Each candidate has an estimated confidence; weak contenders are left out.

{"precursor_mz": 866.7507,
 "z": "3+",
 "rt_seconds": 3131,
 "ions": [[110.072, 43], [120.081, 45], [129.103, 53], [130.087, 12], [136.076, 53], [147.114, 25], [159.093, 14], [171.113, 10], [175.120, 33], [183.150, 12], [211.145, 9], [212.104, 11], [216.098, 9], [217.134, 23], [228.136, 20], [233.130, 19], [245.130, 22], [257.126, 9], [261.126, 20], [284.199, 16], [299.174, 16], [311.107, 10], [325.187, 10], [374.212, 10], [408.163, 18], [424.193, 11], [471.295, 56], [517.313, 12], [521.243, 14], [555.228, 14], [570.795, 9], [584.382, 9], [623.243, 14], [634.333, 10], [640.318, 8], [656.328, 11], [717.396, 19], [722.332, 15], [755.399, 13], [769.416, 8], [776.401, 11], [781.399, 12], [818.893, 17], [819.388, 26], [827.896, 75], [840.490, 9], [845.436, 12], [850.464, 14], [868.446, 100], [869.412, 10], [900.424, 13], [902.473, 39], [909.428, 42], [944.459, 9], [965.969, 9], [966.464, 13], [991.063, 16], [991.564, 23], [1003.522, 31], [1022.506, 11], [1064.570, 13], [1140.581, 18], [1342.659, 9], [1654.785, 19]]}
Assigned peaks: 175.120 y1; 517.313 y5; 717.396 y7; 902.473 y9; 1003.522 y10; 1140.581 y11; 570.795 y11^2; 1654.785 y16; 827.896 y16^2; 909.428 y17^2; 965.969 y18^2; 1022.506 y19^2; 245.130 b2; 555.228 b4; 781.399 b6; 944.459 b7; 818.893 y16-H2O^2; 819.388 y16-NH3^2; 900.424 y17-H2O^2; 217.134 a2; 171.113 internal GL; 212.104 internal PN; 216.098 internal NT; 233.130 internal PY-CO; 257.126 internal GQA; 261.126 internal PY; 311.107 internal YM(+15.99); 374.212 internal M(+15.99)LL; 408.163 internal PYM(+15.99); 424.193 internal YM(+15.99)L; 521.243 internal PYM(+15.99)L; 634.333 internal PYM(+15.99)LL; 110.072 imm. H; 120.081 imm. F; 136.076 imm. Y; 966.464 y18^2 iso1
Possible identities:
* FPYM(+15.99)LLYPNTSDHTGQAEGLTAR | 99%
Mods: oxidation on M4
Elemental formula: C115H172N30O37S
Explained intensity: 58%
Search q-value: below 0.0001
Observed mass: 2597.230 Da

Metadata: Digestion of the proteins employed trypsin. Fragmentation was done with HCD.